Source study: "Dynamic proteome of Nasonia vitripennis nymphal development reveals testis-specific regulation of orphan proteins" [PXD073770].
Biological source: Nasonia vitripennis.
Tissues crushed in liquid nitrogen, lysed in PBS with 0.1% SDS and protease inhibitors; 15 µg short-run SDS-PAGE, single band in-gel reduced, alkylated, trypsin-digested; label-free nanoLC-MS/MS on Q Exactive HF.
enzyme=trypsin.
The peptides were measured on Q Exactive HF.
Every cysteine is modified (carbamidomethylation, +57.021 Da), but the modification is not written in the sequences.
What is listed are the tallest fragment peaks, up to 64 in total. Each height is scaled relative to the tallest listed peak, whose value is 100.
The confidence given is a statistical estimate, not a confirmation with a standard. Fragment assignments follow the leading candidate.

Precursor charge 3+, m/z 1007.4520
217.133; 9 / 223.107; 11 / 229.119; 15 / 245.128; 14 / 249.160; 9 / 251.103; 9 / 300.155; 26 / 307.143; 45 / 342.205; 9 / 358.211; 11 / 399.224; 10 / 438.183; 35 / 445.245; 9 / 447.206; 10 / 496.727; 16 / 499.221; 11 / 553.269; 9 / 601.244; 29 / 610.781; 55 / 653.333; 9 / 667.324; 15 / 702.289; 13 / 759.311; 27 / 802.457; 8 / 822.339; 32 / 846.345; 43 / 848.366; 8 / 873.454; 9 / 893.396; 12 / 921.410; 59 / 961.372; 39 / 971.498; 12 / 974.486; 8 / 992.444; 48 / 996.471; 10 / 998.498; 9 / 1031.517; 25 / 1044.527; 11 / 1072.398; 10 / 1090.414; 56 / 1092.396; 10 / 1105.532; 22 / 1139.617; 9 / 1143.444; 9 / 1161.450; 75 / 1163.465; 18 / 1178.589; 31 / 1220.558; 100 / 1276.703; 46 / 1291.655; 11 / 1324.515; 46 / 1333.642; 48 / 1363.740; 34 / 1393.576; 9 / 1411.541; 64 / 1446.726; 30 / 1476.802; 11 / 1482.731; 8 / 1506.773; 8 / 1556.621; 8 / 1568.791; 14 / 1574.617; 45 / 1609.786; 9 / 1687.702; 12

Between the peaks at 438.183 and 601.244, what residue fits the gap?
The two peaks differ by 163.061; this matches tyrosine (Y), residue mass 163.063.

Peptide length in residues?
The peptide is 26 residues long.

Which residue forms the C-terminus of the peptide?
K (lysine).

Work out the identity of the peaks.
223.107 -> internal-YS-CO | 229.119 -> internal-LD | 251.103 -> internal-YS | 300.155 -> internal-ALD | 307.143 -> y2 | 399.224 -> internal-VALD | 438.183 -> y3 | 496.727 -> b9++ | 553.269 -> b10++ | 601.244 -> y4 | 610.781 -> b11++ | 667.324 -> b12++ | 702.289 -> y5 | 759.311 -> y6 | 822.339 -> b7 | 846.345 -> y7 | 921.410 -> b8 | 961.372 -> y8 | 992.444 -> b9 | 1072.398 -> y9-H2O | 1090.414 -> y9 | 1105.532 -> b10 | 1143.444 -> y10-H2O | 1161.450 -> y10 | 1220.558 -> b11 | 1324.515 -> y11 | 1333.642 -> b12 | 1411.541 -> y12 | 1446.726 -> b13 | 1574.617 -> y13 | 1609.786 -> b14 | 1687.702 -> y14

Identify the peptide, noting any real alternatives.
TTHDFGYVALDILYSYAEDSGTYMCK
Confidence in the match: very strong

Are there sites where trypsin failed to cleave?
No site was missed.

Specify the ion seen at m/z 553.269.
What appears at m/z 553.269 is b10++, namely the first 10 residues (TTHDFGYVAL), charge 2+.

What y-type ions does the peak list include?
y2, y3, y4, y5, y6, y7, y8, y9, y10, y11, y12, y13 and y14.